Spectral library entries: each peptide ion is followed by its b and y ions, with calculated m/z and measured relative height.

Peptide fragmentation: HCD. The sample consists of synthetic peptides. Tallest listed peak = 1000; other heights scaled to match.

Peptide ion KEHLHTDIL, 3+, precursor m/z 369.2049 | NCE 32
132.102 = 1000 "y1"
258.145 = 109 "b2"
323.177 = 208 "b5 2+"
373.701 = 94 "b6 2+"
395.204 = 155 "b3"
431.214 = 677 "b7 2+"
489.256 = 79 "y8 2+"
508.288 = 159 "b4"
645.347 = 117 "b5"
746.394 = 54 "b6"
861.421 = 165 "b7"

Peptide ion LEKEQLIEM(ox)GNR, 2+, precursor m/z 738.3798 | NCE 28
175.119 = 46 "y1"
243.134 = 100 "b2"
289.162 = 17 "y2"
346.183 = 91 "y3"
371.229 = 83 "b3"
493.219 = 139 "y4"
500.271 = 262 "b4"
617.316 = 1000 "y10 2+"
622.261 = 359 "y5"
628.330 = 148 "b5"
681.838 = 189 "y11 2+"
735.345 = 435 "y6"
741.414 = 207 "b6"
848.429 = 324 "y7"
854.498 = 148 "b7"
976.488 = 344 "y8"
983.541 = 63 "b8"
1105.531 = 411 "y9"
1130.576 = 27 "b9"
1187.598 = 9 "b10"
1233.626 = 103 "y10"
1301.641 = 18 "b11"

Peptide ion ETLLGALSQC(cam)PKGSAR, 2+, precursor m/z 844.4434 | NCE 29
175.119 = 133 "y1"
231.098 = 112 "b2"
246.156 = 56 "y2"
333.188 = 51 "y3"
344.182 = 325 "b3"
390.210 = 177 "y4"
457.266 = 54 "b4"
495.743 = 51 "y9 2+"
552.285 = 128 "y10 2+"
585.324 = 159 "b6"
587.803 = 92 "y11 2+"
615.357 = 306 "y6"
616.314 = 320 "y12 2+"
672.856 = 373 "y13 2+"
698.408 = 86 "b7"
729.398 = 184 "y14 2+"
757.388 = 36 "b15 2+"
775.388 = 351 "y7"
779.922 = 88 "y15 2+"
903.447 = 245 "y8"
990.479 = 789 "y9"
1073.530 = 42 "b10"
1103.563 = 536 "y10"
1174.600 = 289 "y11"
1231.621 = 1000 "y12"
1344.705 = 220 "y13"
1442.731 = 30 "b14"
1457.789 = 32 "y14"

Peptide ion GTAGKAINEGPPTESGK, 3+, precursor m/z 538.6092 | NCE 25
147.113 = 11 "y1"
159.076 = 292 "b2"
204.134 = 16 "y2"
230.114 = 10 "b3"
287.135 = 12 "b4"
291.166 = 44 "y3"
300.179 = 2 "b7 2+"
309.658 = 12 "y6 2+"
357.201 = 34 "b8 2+"
358.185 = 797 "y7 2+"
386.695 = 137 "y8 2+"
415.230 = 17 "b5"
420.209 = 21 "y4"
421.722 = 102 "b9 2+"
450.233 = 99 "b10 2+"
451.217 = 16 "y9 2+"
486.267 = 36 "b6"
498.759 = 17 "b11 2+"
508.238 = 32 "y10 2+"
521.257 = 52 "y5"
564.780 = 3 "y11 2+"
597.809 = 3 "b13 2+"
599.351 = 110 "b7"
600.299 = 25 "y12 2+"
618.309 = 565 "y6"
662.331 = 3 "b14 2+"
664.346 = 32 "y13 2+"
692.857 = 271 "y14 2+"
705.847 = 4 "b15 2+"
713.394 = 98 "b8"
715.362 = 663 "y7"
728.376 = 1000 "y15 2+"
772.384 = 313 "y8"
778.899 = 3 "y16 2+"
842.437 = 78 "b9"
899.458 = 244 "b10"
901.426 = 65 "y9"
1015.469 = 31 "y10"
1128.553 = 10 "y11"
1199.590 = 12 "y12"

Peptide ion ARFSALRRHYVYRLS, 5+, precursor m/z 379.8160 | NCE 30
106.050 = 273 "y1"
110.071 = 512 "immonium H"
228.146 = 393 "b2"
365.881 = 266 "b9 3+"
375.235 = 319 "y3"
420.235 = 1000 "b10 3+"
453.258 = 136 "b11 3+"
454.930 = 108 "y10 3+"
462.246 = 81 "b4"
478.609 = 589 "y11 3+"
479.788 = 189 "b8 2+"
507.613 = 832 "b12 3+"
507.620 = 832 "y12 3+"
533.283 = 59 "b5"
538.298 = 727 "y4"
556.642 = 119 "y13 3+"
637.367 = 174 "y5"
646.367 = 79 "b6"
800.430 = 115 "y6"

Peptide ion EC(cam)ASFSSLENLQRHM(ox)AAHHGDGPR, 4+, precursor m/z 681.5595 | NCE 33
175.119 = 53 "y1"
272.172 = 45 "y2"
290.081 = 202 "b2"
319.654 = 88 "y6 2+"
329.193 = 519 "y3"
361.118 = 52 "b3"
388.183 = 32 "y7 2+"
501.242 = 125 "y5"
601.268 = 29 "y11 2+"
614.624 = 56 "y16 3+"
638.300 = 204 "y6"
652.319 = 174 "y17 3+"
679.318 = 51 "y12 2+"
681.329 = 1000 "y18 3+"
710.340 = 650 "y19 3+"
743.347 = 80 "y13 2+"
759.363 = 246 "y20 3+"
775.359 = 69 "y7"
788.373 = 335 "y21 3+"
812.052 = 249 "y22 3+"
846.397 = 49 "y8"
856.911 = 100 "y15 2+"
917.434 = 56 "y9"
921.432 = 163 "y16 2+"
1021.490 = 122 "y18 2+"
1065.006 = 111 "y19 2+"

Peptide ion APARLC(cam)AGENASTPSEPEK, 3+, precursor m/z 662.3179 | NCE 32
147.113 = 115 "y1"
169.097 = 55 "b2"
335.179 = 45 "b6 2+"
343.671 = 253 "y6 2+"
370.697 = 36 "b7 2+"
373.208 = 747 "y3"
394.195 = 63 "y7 2+"
463.729 = 148 "b9 2+"
520.751 = 371 "b10 2+"
556.269 = 259 "b11 2+"
589.283 = 60 "y5"
669.350 = 155 "b6"
686.336 = 1000 "y6"
740.387 = 184 "b7"
787.383 = 322 "y7"
797.409 = 191 "b8"
855.399 = 56 "b17 2+"
874.415 = 566 "y8"
926.451 = 385 "b9"
945.452 = 79 "y9"
1040.494 = 146 "b10"
1059.495 = 65 "y10"
1111.531 = 66 "b11"

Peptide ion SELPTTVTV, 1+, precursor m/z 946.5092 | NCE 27
217.082 = 50 "b2"
219.134 = 37 "y2"
318.202 = 4 "y3"
330.166 = 94 "b3"
419.250 = 28 "y4"
427.219 = 36 "b4"
520.298 = 7 "y5"
528.266 = 58 "b5"
617.350 = 1000 "y6"
629.314 = 165 "b6"
728.383 = 545 "b7"
730.435 = 154 "y7"
829.430 = 132 "b8"

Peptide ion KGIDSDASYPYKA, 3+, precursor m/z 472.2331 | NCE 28
186.124 = 12 "b2"
218.150 = 320 "y2"
239.637 = 417 "y4 2+"
299.208 = 23 "b3"
308.650 = 11 "b6 2+"
321.168 = 91 "y5 2+"
344.169 = 10 "b7 2+"
364.684 = 28 "y6 2+"
381.213 = 125 "y3"
387.685 = 28 "b8 2+"
414.235 = 55 "b4"
478.266 = 1000 "y4"
501.267 = 52 "b5"
599.275 = 7 "b11 2+"
616.294 = 240 "b6"
641.329 = 140 "y5"
687.331 = 207 "b7"
728.361 = 79 "y6"
774.363 = 398 "b8"
799.398 = 16 "y7"
937.426 = 45 "b9"

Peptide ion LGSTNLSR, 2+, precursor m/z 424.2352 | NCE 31
171.113 = 299 "b2"
175.119 = 242 "y1"
258.145 = 56 "b3"
262.151 = 122 "y2"
375.235 = 120 "y3"
489.278 = 258 "y4"
590.326 = 194 "y5"
677.358 = 481 "y6"
734.379 = 1000 "y7"